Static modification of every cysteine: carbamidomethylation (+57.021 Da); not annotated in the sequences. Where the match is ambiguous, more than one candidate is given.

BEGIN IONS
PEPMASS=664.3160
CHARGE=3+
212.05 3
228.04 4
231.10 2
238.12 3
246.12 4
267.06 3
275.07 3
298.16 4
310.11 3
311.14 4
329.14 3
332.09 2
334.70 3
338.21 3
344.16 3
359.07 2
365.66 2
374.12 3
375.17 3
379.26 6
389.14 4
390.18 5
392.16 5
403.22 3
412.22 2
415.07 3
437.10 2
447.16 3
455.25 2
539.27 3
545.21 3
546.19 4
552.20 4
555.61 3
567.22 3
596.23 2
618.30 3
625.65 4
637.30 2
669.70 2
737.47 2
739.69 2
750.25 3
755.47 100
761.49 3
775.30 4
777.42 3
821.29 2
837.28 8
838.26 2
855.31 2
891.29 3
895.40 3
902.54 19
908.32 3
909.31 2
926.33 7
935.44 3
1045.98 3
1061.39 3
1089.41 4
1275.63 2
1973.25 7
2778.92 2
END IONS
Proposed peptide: NCNYSESAYFPSAVILR (confidence 60%)
Measured neutral mass: 1989.926 Da
Annotation: 755.47: y7, 902.54: y8, 926.33: b8, 1089.41: b9, 737.47: y7-H2O, 750.25: b6-H2O, 837.28: b7-H2O, 838.26: b7-NH3, 908.32: b8-H2O, 909.31: b8-NH3, 311.14: internal YF

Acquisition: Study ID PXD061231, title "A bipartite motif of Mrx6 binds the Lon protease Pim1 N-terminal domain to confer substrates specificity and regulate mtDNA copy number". This one is from Saccharomyces cerevisiae. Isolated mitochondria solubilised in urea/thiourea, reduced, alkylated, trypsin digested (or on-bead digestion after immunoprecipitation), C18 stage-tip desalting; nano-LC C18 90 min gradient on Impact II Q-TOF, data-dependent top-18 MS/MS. For digestion, trypsin was used. The spectra were recorded on impact II. Processing: isotope clusters collapsed and converted to charge 1; other peaks left as measured.